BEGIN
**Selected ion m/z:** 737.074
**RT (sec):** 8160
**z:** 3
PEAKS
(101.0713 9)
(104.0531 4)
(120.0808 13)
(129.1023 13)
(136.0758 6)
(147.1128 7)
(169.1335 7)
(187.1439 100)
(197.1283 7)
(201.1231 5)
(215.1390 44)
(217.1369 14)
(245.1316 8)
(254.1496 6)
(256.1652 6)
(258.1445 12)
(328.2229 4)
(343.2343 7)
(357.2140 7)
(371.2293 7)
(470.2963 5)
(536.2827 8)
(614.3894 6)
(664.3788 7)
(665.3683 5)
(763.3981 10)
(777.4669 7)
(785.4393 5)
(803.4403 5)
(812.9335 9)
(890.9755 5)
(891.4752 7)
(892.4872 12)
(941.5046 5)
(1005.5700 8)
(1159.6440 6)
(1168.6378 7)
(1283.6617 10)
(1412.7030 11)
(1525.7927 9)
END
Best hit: TILTGVVLEDYLDIKNFGAK
Posterior probability: 99%
Elemental formula: C102H165N23O31 | Theoretical neutral mass: 2208.2042 Da | Matched intensity: 81% | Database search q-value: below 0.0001 | Taxon: Mus musculus | Order taken from the database: T1-I2, G5-V6, N16-A19
Peak identities: 120.0808 (imm. F), 129.1023 (y1-18), 136.0758 (imm. Y), 147.1128 (y1), 187.1439 (a2), 197.1283 (b2-18), 201.1231 (y2-17), 215.1390 (b2), 256.1652 (internal GVV), 258.1445 (y3-17), 328.2229 (b3), 357.2140 (internal DIK), 371.2293 (internal LTGV), 470.2963 (internal LDIK), 536.2827 (y5), 664.3788 (y6), 763.3981 (y13^2), 777.4669 (y7), 812.9335 (y14^2), 890.9755 (y16^2), 891.4752 (y16^2 iso1), 892.4872 (y8), 941.5046 (y17^2), 1005.5700 (y9), 1168.6378 (y10), 1283.6617 (y11), 1412.7030 (y12), 1525.7927 (y13)

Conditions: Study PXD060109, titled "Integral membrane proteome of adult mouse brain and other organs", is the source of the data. Biological source: Mus musculus. Conditions of this sample: genotype: wild type; material: kidney; extract: integral membrane fraction (carbonate-extracted); time: adult. Proteolysis was carried out with trypsin.